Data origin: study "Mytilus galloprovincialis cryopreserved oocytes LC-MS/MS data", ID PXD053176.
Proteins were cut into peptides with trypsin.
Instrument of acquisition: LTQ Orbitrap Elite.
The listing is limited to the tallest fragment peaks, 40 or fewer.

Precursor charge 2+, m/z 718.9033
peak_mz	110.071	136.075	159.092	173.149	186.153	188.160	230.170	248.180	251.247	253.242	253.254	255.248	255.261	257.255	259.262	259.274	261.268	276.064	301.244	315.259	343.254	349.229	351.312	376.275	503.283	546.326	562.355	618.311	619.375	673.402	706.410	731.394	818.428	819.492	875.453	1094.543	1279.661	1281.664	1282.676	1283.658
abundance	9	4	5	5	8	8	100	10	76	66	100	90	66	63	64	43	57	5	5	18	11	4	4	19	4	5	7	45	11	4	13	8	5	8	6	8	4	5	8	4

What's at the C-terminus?
K, that is, lysine.

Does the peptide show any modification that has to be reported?
Modified: yes (a TMT 6/10/11-plex tag on the N-terminus, carbamidomethylation on C2 and a TMT 6/10/11-plex tag on K8).

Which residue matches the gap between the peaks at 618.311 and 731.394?
Gap 113.083: leucine or isoleucine (L/I), residue mass 113.084.

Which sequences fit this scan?
[TMT6plex]-IC[Carbamidomethyl]DLSGWK[TMT6plex] [99%]

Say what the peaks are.
mz,ion
159.092,imm W
230.170,whole tag
315.259,a1
343.254,b1
376.275,y1
503.283,b2
562.355,y2
618.311,b3
619.375,y3
706.410,y4
731.394,b4
818.428,b5
819.492,y5
875.453,b6
1094.543,y7

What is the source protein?
EF-hand domain-containing protein (MGAL_10B007639, A0A8B6D2T9), residues 94 to 101 (shared; other genes: 1).